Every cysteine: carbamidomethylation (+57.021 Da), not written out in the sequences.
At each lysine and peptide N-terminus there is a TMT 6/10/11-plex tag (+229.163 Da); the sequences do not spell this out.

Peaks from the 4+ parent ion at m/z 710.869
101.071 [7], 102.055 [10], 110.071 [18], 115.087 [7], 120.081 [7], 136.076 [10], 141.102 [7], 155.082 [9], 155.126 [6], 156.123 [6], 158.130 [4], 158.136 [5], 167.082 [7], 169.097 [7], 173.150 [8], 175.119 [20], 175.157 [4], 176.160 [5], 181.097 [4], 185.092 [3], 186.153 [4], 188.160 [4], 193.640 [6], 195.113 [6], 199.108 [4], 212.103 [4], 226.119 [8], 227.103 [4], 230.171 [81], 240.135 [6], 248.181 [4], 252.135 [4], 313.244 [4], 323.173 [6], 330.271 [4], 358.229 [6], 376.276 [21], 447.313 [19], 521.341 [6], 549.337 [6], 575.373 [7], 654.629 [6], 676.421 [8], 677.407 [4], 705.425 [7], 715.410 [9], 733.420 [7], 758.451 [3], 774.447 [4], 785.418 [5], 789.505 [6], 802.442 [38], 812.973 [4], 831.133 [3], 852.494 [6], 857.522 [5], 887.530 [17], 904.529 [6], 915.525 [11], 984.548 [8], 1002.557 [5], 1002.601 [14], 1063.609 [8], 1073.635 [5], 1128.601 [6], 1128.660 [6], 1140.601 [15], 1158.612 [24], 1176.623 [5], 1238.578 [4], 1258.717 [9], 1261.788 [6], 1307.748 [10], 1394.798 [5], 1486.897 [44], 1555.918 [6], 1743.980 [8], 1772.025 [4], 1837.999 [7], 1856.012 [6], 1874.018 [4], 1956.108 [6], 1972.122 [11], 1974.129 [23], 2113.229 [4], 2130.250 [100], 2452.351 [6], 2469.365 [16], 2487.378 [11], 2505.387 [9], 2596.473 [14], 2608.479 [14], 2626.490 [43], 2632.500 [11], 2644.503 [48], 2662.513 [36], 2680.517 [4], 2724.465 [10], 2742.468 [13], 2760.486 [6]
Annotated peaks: 376.28 [y1 +K], 447.31 [y2 +A], 575.37 [y3 +Q], 676.42 [y4 +T], 789.51 [y5 +L], 904.53 [y6 +D], 1261.79 [y7 +K], 1486.90 [y9 +PQ], 193.64 [b1++ +R], 549.34 [b2 +Y], 733.42 [b4 +PS], 1555.92 [y10-H3PO4], 715.41 [b4-H2O], 802.44 [b5-H3PO4], 915.53 [b6-H3PO4], 1002.56 [b7-H3PO4], 521.34 [a2], 705.43 [a4], 101.07 [imm. Q], 136.08 [imm. Y], 230.17 [cleaved tag]
Proposed sequence: RYPSS[+79.9663]ISSS[+79.9663]PQKDLTQAK
Posterior probability: 35%
Could also be: RYPSSISS[+79.9663]S[+79.9663]PQKDLTQAK 30%; RYPSSIS[+79.9663]SS[+79.9663]PQKDLTQAK 25%
The fragments leave the site open.
Species: Homo sapiens | Neutral mass: 2839.447 Da

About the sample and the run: The analysed material came from Homo sapiens. The digestion used trypsin. The mass spectrometer was Q Exactive HF-X. Note that fragments of known charge are reported as if singly charged.